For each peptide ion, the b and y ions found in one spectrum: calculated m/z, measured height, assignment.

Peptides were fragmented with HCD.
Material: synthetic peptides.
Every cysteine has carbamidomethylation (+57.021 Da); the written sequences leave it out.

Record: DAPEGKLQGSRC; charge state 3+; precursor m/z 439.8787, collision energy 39
179.048 18 y1
187.071 19 b2
284.124 17 b3
335.150 6 y2
420.217 3 b8(2+)
422.182 12 y3
424.724 13 y7(2+)
453.235 17 y8(2+)
479.203 100 y4
517.756 11 y9(2+)
566.282 3 y10(2+)
607.262 70 y5
720.346 64 y6
848.441 4 y7
905.462 17 y8
1034.505 9 y9

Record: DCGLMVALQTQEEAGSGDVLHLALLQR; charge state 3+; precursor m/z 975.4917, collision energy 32
175.119 20 y1
276.065 22 b2
303.178 16 y2
333.086 100 b3
416.262 24 y3
425.767 4 y7(2+)
446.170 62 b4
529.346 28 y4
531.843 2 y9(2+)
577.211 39 b5
600.383 44 y5
617.867 3 y11(2+)
661.383 4 y12(2+)
676.279 18 b6
689.894 11 y13(2+)
713.467 37 y6
725.412 9 y14(2+)
747.316 15 b7
789.934 10 y15(2+)
850.526 43 y7
854.455 13 y16(2+)
860.400 7 b8
918.484 12 y17(2+)
963.610 25 y8
969.008 40 y18(2+)
1033.037 28 y19(2+)
1062.678 18 y9
1089.579 43 y20(2+)
1125.098 62 y21(2+)
1174.632 31 y22(2+)
1177.705 7 y10
1234.727 18 y11
1240.152 30 y23(2+)
1321.759 14 y12
1325.205 5 y25(2+)
1378.780 43 y13
1449.817 24 y14
1578.860 18 y15
1707.902 13 y16
1835.961 4 y17
1937.009 4 y18

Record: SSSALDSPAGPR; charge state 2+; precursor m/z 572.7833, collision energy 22
175.071 12 b2
262.103 7 b3
329.193 7 y3
333.140 28 b4
400.230 3 y4
406.717 7 y8(2+)
442.235 4 y9(2+)
446.225 31 b5
485.751 35 y10(2+)
497.283 32 y5
529.267 4 y11(2+)
561.251 16 b6
584.315 43 y6
648.284 8 b7
699.342 100 y7
812.426 46 y8
816.373 2 b9
873.395 1 b10
883.463 14 y9
970.495 11 y10

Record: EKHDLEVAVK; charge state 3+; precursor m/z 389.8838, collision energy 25
147.113 87 y1
159.113 3 y3(2+)
198.106 3 b3(2+)
208.647 15 y4(2+)
246.181 46 y2
255.619 12 b4(2+)
258.145 2 b2
312.161 6 b5(2+)
317.218 89 y3
329.710 16 y6(2+)
376.682 14 b6(2+)
387.224 1 y7(2+)
395.204 8 b3
416.287 100 y4
426.217 11 b7(2+)
455.753 11 y8(2+)
461.735 15 b8(2+)
510.231 19 b4
511.269 4 b9(2+)
519.801 5 y9(2+)
545.329 44 y5
623.315 4 b5
658.413 11 y6
752.357 7 b6
773.440 2 y7
851.426 2 b7
922.463 8 b8

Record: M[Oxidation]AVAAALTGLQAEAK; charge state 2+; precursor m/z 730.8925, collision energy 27
147.113 2 y1
218.150 7 y2
219.080 45 b2
318.148 90 b3
347.193 4 y3
389.185 25 b4
418.230 10 y4
460.222 15 b5
531.260 17 b6
546.288 7 y5
644.344 8 b7
659.372 4 y6
716.394 36 y7
745.391 5 b8
817.441 50 y8
930.525 47 y9
1001.563 62 y10
1072.600 56 y11
1143.637 100 y12
1242.705 24 y13
1313.742 3 y14

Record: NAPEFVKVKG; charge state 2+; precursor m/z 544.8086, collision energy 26
186.087 14 b2
204.134 3 y2
283.140 1 b3
431.298 1 y4
452.269 100 y8(2+)
487.787 7 y9(2+)
507.293 2 b9(2+)
530.366 1 y5
677.434 3 y6
806.477 2 y7
885.483 2 b8
903.530 28 y8

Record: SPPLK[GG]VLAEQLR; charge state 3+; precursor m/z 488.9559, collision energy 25
175.119 3 y1
185.092 20 b2
282.145 2 b3
288.203 3 y2
308.674 3 y5(2+)
319.187 3 b5(2+)
365.216 5 y6(2+)
368.721 4 b6(2+)
395.229 4 b4
416.262 10 y3
425.263 5 b7(2+)
460.782 2 b8(2+)
535.819 5 y8(2+)
545.304 25 y4
592.362 4 y9(2+)
616.341 57 y5
640.888 100 y10(2+)
689.414 2 y11(2+)
729.425 18 y6
736.435 15 b6
828.494 6 y7
849.519 2 b7
1070.632 2 y8

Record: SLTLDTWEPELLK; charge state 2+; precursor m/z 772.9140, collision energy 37
147.113 12 y1
201.123 60 b2
260.197 14 y2
302.171 33 b3
373.281 20 y3
502.324 4 y4
530.282 1 b5
599.376 100 y5
728.419 13 y6
914.498 10 y7
1015.546 11 y8
1130.573 18 y9
1243.657 4 y10
1344.705 3 y11